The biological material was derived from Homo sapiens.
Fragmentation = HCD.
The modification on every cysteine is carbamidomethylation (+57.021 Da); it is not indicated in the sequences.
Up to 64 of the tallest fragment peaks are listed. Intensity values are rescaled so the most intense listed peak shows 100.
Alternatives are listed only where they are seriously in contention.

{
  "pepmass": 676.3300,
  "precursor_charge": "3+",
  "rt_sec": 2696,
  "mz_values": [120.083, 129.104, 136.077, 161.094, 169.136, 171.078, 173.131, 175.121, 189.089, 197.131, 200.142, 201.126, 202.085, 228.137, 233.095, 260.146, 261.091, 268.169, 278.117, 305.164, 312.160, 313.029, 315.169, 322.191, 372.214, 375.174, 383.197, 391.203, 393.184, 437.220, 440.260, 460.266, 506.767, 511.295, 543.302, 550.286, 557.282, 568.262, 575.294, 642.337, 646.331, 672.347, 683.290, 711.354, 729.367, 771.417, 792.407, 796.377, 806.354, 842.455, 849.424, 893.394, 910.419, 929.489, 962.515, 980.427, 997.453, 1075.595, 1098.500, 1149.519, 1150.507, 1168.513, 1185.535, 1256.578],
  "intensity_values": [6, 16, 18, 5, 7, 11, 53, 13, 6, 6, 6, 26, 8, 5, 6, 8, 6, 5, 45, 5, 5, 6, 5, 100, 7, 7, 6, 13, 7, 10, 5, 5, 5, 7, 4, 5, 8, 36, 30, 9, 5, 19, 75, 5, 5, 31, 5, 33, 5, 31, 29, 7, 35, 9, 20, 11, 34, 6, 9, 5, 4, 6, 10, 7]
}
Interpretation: SLMKDPVASTSNLDMDFR, 99%
Formula: C85H139N23O30S2; Calculated monoisotopic mass: 2025.9500 Da; Precursor mass error: +9.0 ppm; Intensity explained: 75%; Species: Homo sapiens; Observed mass: 2025.968 Da
Explained peaks:
* 120.083 = immonium F
* 161.094 = int. ST-CO
* 169.136 = int. PV-CO
* 171.078 = int. ST-H2O
* 173.131 = a2
* 175.121 = y1
* 189.089 = int. ST
* 197.131 = int. PV
* 200.142 = int. NL-CO
* 201.126 = b2
* 202.085 = int. SN
* 228.137 = int. NL
* 260.146 = int. MK
* 268.169 = int. PVA
* 305.164 = y2-NH3
* 312.160 = int. DPV
* 315.169 = int. SNL
* 322.191 = y2
* 375.174 = int. MKD
* 383.197 = int. DPVA
* 437.220 = y3
* 460.266 = b4
* 506.767 = b10-H2O++
* 550.286 = b11-H2O++
* 557.282 = b5-H2O
* 568.262 = y4
* 575.294 = b5
* 672.347 = b6
* 683.290 = y5
* 771.417 = b7
* 796.377 = y6
* 842.455 = b8
* 893.394 = y7-NH3
* 910.419 = y7
* 929.489 = b9
* 980.427 = y8-NH3
* 997.453 = y8
* 1098.500 = y9
* 1168.513 = y10-NH3
* 1185.535 = y10
* 1256.578 = y11